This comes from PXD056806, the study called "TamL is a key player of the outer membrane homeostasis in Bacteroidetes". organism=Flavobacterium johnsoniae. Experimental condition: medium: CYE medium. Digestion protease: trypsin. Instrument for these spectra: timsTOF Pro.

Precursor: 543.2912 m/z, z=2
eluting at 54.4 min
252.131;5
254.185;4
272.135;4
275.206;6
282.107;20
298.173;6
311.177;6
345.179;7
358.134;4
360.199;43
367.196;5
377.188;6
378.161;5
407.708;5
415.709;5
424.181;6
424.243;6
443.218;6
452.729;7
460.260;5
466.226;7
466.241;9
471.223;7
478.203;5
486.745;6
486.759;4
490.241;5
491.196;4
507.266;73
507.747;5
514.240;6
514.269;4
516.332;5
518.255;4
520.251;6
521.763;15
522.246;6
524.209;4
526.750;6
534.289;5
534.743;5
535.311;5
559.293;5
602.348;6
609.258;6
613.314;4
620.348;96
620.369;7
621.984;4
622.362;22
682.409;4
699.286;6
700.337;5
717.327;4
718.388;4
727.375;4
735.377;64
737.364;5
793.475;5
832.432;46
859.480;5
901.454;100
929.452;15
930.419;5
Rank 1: LAS(-h2o)PDIFANR, 90%
PTMs: dehydration on S3
Cleavages seen: 7 of 9
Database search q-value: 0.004
Measured neutral mass: 1084.568 Da
Residues the ladder does not order: A8-R10
Peaks accounted for: 360.199 y3 | 507.266 y4 | 620.348 y5 | 735.377 y6 | 832.432 y7 | 901.454 y8 | 486.745 y9^2 | 466.226 b5 | 272.135 y2-NH3 | 490.241 y4-NH3 | 407.708 y7-H2O^2 | 534.289 prec-H2O^2 | 282.107 int(S(-h2o)PD)